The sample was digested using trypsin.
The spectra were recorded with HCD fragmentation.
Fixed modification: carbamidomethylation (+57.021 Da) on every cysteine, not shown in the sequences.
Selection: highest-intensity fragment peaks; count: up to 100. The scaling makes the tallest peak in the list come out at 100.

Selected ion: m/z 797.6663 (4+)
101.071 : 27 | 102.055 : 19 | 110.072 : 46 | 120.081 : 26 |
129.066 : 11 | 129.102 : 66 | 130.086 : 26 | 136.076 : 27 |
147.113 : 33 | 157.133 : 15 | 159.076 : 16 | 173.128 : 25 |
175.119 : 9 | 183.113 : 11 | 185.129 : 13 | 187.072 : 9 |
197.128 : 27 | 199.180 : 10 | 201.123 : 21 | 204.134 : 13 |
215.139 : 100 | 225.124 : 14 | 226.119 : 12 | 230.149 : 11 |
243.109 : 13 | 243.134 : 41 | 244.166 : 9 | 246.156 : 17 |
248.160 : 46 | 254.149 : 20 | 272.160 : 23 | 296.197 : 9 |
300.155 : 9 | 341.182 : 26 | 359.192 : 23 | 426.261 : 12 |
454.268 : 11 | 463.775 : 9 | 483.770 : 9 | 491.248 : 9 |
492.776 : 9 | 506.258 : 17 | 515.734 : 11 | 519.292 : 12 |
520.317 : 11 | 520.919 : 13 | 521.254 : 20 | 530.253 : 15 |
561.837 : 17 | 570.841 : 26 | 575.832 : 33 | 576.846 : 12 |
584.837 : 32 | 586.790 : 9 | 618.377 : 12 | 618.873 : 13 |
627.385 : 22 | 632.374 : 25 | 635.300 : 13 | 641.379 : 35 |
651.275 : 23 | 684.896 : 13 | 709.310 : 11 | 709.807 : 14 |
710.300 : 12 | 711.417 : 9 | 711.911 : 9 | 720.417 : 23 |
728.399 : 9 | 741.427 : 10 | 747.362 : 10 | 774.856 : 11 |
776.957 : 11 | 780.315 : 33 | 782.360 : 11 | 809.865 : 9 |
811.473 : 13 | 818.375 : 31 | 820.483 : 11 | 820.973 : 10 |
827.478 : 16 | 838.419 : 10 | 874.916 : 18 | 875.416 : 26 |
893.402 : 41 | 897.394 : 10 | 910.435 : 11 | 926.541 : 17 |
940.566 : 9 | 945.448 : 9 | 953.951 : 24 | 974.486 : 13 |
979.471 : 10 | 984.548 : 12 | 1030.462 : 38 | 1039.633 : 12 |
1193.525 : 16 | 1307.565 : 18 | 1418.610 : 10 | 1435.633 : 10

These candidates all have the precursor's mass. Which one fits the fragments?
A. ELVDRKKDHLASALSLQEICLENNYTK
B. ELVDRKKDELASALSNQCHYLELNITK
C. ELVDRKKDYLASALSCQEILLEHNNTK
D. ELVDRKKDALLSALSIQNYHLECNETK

D
Count the b and y ions that match: 6 for A, 7 for B, 6 for C and 25 for D.

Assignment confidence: 0.99
Ions assigned:
mz,ion
101.07,immonium Q
102.06,a1
110.07,immonium H
129.10,y1-H2O
130.09,y1-NH3
136.08,immonium Y
147.11,y1
157.13,internal AL-CO
159.08,internal SA
173.13,internal LS-CO
183.11,internal LS-H2O
185.13,internal AL
187.07,internal DA
201.12,internal LS
215.14,a2
225.12,b2-H2O
230.15,y2-H2O
243.11,internal QN
243.13,b2
248.16,y2
254.15,internal LSA-H2O
272.16,internal LSA
300.16,internal DAL
359.19,y3-H2O
426.26,b7-H2O^2
483.77,b8-H2O^2
491.25,y4
492.78,b8^2
515.73,y8^2
519.29,b9-H2O^2
575.83,b10-H2O^2
584.84,b10^2
632.37,b11-H2O^2
641.38,b11^2
651.28,y5
684.90,b12^2
709.31,y11-H2O^2
709.81,y11-NH3^2
720.42,b13^2
741.43,b6
774.86,y12^2
776.96,b14^2
780.32,y6
809.87,y13-NH3^2
811.47,b15-H2O^2
818.38,y13^2
874.92,y14^2
875.42,y14^2 13C
893.40,y7
910.44,y15^2
953.95,y16^2
984.55,b8
1030.46,y8
1193.53,y9
1307.57,y10
1418.61,y11-NH3
1435.63,y11